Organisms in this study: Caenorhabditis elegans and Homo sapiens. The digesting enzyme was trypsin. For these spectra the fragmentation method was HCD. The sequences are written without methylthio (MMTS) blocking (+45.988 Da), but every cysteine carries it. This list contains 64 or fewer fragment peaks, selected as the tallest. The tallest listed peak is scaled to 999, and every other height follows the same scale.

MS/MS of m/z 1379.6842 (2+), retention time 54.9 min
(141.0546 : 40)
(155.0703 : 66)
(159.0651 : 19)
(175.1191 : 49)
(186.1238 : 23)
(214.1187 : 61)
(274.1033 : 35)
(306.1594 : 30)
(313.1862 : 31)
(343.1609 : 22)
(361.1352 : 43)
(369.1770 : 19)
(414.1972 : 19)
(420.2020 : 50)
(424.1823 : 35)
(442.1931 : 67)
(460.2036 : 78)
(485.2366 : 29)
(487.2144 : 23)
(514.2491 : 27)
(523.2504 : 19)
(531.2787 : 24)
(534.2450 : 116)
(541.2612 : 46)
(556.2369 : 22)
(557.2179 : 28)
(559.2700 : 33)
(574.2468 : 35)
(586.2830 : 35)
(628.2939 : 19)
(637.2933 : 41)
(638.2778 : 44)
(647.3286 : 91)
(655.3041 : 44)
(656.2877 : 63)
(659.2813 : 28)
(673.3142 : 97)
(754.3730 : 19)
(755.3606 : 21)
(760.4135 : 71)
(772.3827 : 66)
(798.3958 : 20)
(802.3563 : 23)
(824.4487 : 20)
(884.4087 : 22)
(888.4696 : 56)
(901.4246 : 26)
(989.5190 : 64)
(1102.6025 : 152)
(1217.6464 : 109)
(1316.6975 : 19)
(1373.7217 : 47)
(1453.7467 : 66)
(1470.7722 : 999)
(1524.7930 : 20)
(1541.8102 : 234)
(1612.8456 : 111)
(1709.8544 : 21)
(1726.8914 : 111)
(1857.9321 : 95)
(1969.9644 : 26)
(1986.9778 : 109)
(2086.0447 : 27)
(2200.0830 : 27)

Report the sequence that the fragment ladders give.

The precursor's neutral mass is 2757.354 Da, given m/z 1379.6842 and charge 2+.

Reading the y ions from the C-terminus, with water plus a proton (19.018) as the start:
y1 175.1191: +156.1013 = R
y2 306.1594: +131.0403 = M
y3 420.2020: +114.0426 = N
y4 534.2450: +114.0430 = N
y5 647.3286: +113.0836 = L/I
y6 760.4135: +113.0849 = L/I
y7 888.4696: +128.0561 = Q
y8 989.5190: +101.0494 = T
y9 1102.6025: +113.0835 = L/I
y11 1316.6975: +214.0950 = a gap that could be D + V
y12 1373.7217: +57.0242 = G
y13 1470.7722: +97.0505 = P
y14 1541.8102: +71.0380 = A
y15 1612.8456: +71.0354 = A
y16 1726.8914: +114.0458 = N
y17 1857.9321: +131.0407 = M
y18 1986.9778: +129.0457 = E
y19 2086.0447: +99.0669 = V
y20 2200.0830: +114.0383 = N
What remains between the final y ion and the whole peptide (MH+)? 558.28 = an unresolved gap

b ions read from the N-terminal end; the starting point is a proton (1.007):
b? 460.2036: +459.1963 = an unresolved gap
b? 559.2700: +99.0664 = V
b? 673.3142: +114.0442 = N
b? 772.3827: +99.0685 = V
b? 901.4246: +129.0419 = E

Putting the steps together: [gap 459.1963]VNVEMNAAPG[gap 214.0950]LTQLLNNMR. This is not a full sequence. Mass does not tell L from I, so L stands for either.

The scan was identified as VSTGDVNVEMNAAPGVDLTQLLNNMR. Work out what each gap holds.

- VSTGD: calculated 459.197, observed 459.1963
- VD: calculated 214.095, observed 214.0950
The peptide's calculated mass is 2757.343 Da.

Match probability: 99%
Labelled peaks: {"y1": 175.1191, "y2": 306.1594, "y3": 420.2020, "y4": 534.2450, "y5": 647.3286, "y6": 760.4135, "y7": 888.4696, "y8": 989.5190, "y9": 1102.6025, "y11": 1316.6975, "y12": 1373.7217, "y13": 1470.7722, "y14": 1541.8102, "y15": 1612.8456, "y16": 1726.8914, "y17": 1857.9321, "y18": 1986.9778, "y19": 2086.0447, "y20": 2200.0830, "b5": 460.2036, "b6": 559.2700, "b7": 673.3142, "b8": 772.3827, "b9": 901.4246, "y13-NH3": 1453.7467, "y14-NH3": 1524.7930, "y16-NH3": 1709.8544, "b5-H2O": 442.1931, "b6-H2O": 541.2612, "b7-H2O": 655.3041, "b7-NH3": 656.2877, "b8-H2O": 754.3730, "b8-NH3": 755.3606, "a6": 531.2787, "int. VN-CO": 186.1238, "int. VN": 214.1187, "int. TGD": 274.1033, "int. VNV": 313.1862, "int. NVE": 343.1609, "int. STGD": 361.1352, "int. PGVD": 369.1770}